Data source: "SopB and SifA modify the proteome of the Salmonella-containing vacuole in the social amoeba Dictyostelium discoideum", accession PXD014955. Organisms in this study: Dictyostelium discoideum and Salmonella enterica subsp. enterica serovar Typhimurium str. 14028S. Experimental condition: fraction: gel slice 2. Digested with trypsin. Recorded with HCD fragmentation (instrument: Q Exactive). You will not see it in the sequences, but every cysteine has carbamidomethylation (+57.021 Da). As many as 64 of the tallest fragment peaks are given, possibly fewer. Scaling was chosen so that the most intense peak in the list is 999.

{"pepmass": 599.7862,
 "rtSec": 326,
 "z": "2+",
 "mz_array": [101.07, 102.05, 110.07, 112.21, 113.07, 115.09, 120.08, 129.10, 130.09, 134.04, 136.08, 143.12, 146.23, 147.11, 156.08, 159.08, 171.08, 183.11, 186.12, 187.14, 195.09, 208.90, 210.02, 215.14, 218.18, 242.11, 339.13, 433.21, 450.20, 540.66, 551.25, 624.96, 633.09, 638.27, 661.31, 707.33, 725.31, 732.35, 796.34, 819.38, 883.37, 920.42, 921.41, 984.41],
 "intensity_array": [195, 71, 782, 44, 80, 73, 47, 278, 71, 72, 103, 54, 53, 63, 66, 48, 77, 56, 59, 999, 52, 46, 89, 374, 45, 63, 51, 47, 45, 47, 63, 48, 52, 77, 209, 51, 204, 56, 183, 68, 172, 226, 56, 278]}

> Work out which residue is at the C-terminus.
Lysine [K].

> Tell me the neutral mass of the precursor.
A neutral mass of 1197.558 Da follows from (m/z − 1.00728) × 2.

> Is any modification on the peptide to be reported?
Yes. What should be reported: oxidation on M10.

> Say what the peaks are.
147.11 is y1 +K, 551.25 is y5, 638.27 is y6 +S, 725.31 is y7 +S, 796.34 is y8 +A, 883.37 is y9 +S, 984.41 is y10 +T, 215.14 is b2 +TL, 129.10 is y1-H2O, 130.09 is y1-NH3, 661.31 is y7-CH4SO, 732.35 is y8-CH4SO, 819.38 is y9-CH4SO, 187.14 is a2, 102.05 is imm. E

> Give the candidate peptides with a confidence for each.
{"TLTSASSGEM[+15.9949]AK": "confident, 99%"}

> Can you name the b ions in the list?
b2.

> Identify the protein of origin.
Poly [ADP-ribose] polymerase (DDB_G0286613, Q54LJ4, Dictyostelium discoideum), residues 455 to 466.

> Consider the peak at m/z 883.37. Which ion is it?
The annotation at m/z 883.37 is y9, which stands for the last 9 residues (SASSGEMAK), charge 1+.

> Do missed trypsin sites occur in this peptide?
None present.